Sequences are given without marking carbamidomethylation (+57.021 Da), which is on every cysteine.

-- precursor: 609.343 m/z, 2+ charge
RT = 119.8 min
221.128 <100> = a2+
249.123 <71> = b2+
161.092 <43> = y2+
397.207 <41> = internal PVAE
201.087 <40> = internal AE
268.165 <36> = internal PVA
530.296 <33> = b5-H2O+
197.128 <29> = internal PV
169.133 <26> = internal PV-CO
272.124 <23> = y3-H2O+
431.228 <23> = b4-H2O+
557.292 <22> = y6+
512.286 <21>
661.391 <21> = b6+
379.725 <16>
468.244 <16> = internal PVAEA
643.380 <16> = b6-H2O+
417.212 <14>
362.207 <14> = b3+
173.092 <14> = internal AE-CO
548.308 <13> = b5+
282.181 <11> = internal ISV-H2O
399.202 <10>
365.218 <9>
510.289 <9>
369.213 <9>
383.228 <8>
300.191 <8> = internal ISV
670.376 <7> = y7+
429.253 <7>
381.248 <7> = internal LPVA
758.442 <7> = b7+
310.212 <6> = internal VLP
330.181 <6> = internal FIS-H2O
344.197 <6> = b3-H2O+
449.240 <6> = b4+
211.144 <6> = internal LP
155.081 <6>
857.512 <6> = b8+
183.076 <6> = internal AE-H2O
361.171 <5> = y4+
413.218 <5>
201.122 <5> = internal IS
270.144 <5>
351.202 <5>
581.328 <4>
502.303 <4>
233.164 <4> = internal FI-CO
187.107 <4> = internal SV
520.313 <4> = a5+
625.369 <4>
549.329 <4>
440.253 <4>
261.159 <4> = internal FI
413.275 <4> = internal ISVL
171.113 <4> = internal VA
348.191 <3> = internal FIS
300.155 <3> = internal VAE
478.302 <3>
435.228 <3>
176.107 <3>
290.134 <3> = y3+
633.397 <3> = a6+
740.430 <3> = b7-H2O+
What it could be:
  TFISVLPVAEAA	99%
Modified residues: none
Molecular formula: C57H92N12O17
Monoisotopic mass: 1216.6703 Da
Cleavages seen: 9 of 11
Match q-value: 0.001
Source protein: Large ribosomal subunit protein bL27 (rpmA, Q5LRY1)
Protein positions: 77-88
Protein's organism: Ruegeria pomeroyi
Measured neutral mass: 1216.671 Da
Peptide ends: one end was not made by the enzyme

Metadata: Species in the dataset: Alteromonas macleodii and Ruegeria pomeroyi DSS-3. Experimental condition: strain: DSS-3; material: cells; medium: acetate. The sample was digested using trypsin. Run on Orbitrap Fusion.